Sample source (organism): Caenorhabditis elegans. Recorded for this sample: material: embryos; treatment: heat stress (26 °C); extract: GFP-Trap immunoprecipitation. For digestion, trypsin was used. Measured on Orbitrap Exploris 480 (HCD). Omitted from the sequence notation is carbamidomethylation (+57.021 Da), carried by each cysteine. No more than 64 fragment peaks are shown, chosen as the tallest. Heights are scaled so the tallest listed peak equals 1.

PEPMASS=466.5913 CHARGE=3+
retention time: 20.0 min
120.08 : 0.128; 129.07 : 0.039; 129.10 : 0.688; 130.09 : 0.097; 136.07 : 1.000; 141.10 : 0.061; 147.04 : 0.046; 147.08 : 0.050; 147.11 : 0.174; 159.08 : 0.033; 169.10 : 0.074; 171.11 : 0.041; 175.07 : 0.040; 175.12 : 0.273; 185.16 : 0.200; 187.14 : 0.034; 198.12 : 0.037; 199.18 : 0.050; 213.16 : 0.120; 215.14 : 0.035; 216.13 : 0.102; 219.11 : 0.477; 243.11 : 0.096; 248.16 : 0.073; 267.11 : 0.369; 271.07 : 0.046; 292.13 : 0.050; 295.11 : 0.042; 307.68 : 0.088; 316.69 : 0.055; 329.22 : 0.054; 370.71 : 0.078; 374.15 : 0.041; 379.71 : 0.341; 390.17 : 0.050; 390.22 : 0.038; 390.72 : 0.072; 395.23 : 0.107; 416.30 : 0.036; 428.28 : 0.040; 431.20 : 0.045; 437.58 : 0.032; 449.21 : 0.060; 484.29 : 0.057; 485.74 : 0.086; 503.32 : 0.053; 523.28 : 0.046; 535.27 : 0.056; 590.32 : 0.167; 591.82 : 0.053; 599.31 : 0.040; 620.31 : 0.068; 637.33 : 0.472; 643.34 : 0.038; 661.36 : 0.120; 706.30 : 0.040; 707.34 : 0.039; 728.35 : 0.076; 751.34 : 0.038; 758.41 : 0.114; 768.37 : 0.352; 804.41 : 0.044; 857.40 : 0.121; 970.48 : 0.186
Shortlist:
* SKLVLEEN[+0.9840]HSIK (0.90)
PTMs: deamidation on N8 | Elemental formula: C61H104N16O21 | Observed mass: 1396.752 Da | Stretches of unproven order: H9-I11
Ions assigned: y1 (147.11), y4 (484.29), y5 (599.31), y6 (728.35), y7 (857.40), y8 (970.48), y8++ (485.74), y9++ (535.27), y10++ (591.82), y11+++ (437.58), b2 (216.13), b3 (329.22), y1-H2O (129.10), y1-NH3 (130.09), b2-H2O (198.12)